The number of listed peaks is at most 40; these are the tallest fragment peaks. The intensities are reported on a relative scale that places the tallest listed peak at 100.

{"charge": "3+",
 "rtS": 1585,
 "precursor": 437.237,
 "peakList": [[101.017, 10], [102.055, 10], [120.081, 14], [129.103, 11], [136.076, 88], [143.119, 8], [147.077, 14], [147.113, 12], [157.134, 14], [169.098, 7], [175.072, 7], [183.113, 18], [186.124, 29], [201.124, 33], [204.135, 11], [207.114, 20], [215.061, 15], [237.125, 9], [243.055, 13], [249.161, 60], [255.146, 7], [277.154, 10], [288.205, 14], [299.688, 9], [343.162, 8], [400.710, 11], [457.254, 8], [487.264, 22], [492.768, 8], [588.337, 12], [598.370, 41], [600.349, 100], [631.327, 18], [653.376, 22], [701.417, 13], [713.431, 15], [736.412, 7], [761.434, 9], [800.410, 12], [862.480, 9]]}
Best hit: NVSFTYPTRPK
Confidence: 90%
Runners-up: nothing close
Modifications: none; Share of listed intensity explained: 29%; Bonds covered: 4 of 10; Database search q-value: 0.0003; Organism: Saccharomyces cerevisiae; Order taken from the database: N1-F4, P7-P10
Assignments: 147.113 y1 +K, 598.370 y5, 299.688 y5 2+, 761.434 y6 +Y, 862.480 y7 +T, 129.103 y1-H2O, 186.124 a2, 120.081 Imm-F, 136.076 Imm-Y

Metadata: Species of origin: Saccharomyces cerevisiae. Conditions of this sample: material: mitochondria; genotype: fmp40 deletion; method: Orbitrap Exploris 480, DDA positive mode. Protease: trypsin. Fragmentation was done with HCD.